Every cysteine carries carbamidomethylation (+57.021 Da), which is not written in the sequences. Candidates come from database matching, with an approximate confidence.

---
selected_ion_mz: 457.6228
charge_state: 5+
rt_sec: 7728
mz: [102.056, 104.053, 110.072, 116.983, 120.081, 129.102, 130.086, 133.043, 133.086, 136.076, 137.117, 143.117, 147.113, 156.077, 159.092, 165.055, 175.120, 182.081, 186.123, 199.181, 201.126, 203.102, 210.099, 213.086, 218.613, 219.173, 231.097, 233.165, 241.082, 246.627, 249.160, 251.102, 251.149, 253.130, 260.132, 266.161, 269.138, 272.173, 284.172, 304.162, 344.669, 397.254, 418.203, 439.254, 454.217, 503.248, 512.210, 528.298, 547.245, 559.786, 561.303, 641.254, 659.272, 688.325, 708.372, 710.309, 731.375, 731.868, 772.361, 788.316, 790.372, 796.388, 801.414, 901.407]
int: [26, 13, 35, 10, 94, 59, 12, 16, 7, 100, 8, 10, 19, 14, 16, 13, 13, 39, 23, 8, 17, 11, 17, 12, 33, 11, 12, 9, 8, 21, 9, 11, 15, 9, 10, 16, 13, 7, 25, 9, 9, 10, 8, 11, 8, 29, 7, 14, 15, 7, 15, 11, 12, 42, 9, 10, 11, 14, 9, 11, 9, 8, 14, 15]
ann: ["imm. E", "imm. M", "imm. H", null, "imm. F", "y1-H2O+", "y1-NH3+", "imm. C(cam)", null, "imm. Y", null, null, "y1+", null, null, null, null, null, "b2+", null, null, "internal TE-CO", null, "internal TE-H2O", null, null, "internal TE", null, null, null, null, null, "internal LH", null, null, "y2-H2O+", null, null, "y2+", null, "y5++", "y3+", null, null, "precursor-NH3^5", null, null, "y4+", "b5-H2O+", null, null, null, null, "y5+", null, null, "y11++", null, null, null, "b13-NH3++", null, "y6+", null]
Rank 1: GKN(deam)YTEEEDRFLICMLHK - 0.85
Mods: deamidation on N3
Calculated mass: 2283.0664 Da
Mass error: +4.9 ppm
Cleavages seen: 8 of 17

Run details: The analysed material came from Homo sapiens. Sample conditions: material: prostate tissue, FFPE radical prostatectomy; extract: whole cell protein extract, FASP digest; method: super-SILAC spike-in, SAX fractionation, Q Exactive. Digestion protease: trypsin. Fragmentation type: HCD.